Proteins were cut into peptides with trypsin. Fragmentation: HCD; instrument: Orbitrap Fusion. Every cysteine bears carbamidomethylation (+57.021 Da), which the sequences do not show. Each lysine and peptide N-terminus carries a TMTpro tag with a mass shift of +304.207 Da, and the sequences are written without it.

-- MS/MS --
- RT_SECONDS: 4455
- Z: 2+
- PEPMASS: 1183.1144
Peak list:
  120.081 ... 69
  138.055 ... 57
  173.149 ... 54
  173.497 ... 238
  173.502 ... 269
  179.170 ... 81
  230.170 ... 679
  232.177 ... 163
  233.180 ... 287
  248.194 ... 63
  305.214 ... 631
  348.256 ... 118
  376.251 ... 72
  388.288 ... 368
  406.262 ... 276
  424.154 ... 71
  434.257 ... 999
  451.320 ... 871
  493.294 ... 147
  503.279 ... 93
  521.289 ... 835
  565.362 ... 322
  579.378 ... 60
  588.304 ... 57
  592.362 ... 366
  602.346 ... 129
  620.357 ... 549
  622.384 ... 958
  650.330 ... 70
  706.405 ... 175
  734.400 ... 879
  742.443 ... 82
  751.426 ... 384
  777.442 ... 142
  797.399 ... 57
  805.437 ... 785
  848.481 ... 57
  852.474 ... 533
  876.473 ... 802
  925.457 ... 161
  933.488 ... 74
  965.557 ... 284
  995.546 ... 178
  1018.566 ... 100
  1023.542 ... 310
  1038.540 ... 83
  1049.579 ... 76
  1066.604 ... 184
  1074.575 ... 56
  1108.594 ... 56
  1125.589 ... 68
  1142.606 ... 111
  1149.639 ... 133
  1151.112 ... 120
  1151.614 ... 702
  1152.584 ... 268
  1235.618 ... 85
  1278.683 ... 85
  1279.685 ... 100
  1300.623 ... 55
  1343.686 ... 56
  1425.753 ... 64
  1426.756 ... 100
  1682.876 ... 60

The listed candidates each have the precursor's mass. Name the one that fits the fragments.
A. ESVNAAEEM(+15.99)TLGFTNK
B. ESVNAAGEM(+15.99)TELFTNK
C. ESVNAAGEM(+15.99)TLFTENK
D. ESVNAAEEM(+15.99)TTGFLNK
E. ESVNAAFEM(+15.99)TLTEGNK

The answer is ESVNAAFEM(+15.99)TLTEGNK, option E.

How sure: very high
Fragment assignments: 120.081 imm. F; 305.214 whole tag; 406.262 a(1); 424.154 int. FEM(+15.99); 434.257 b(1); 451.320 y(1); 493.294 a(2); 503.279 b(2)-18; 521.289 b(2); 565.362 y(2); 592.362 a(3); 602.346 b(3)-18; 620.357 b(3); 622.384 y(3); 706.405 a(4); 734.400 b(4); 751.426 y(4); 777.442 a(5); 805.437 b(5); 848.481 a(6); 852.474 y(5); 876.473 b(6); 965.557 y(6); 995.546 a(7); 1023.542 b(7); 1049.579 y(7)-17; 1066.604 y(7); 1149.639 y(8)-64; 1151.112 p-64(2+); 1152.584 b(8); 1235.618 b(9)-64; 1278.683 y(9)-64; 1279.685 y(9)-64 isotope; 1425.753 y(10)-64; 1426.756 y(10)-64 isotope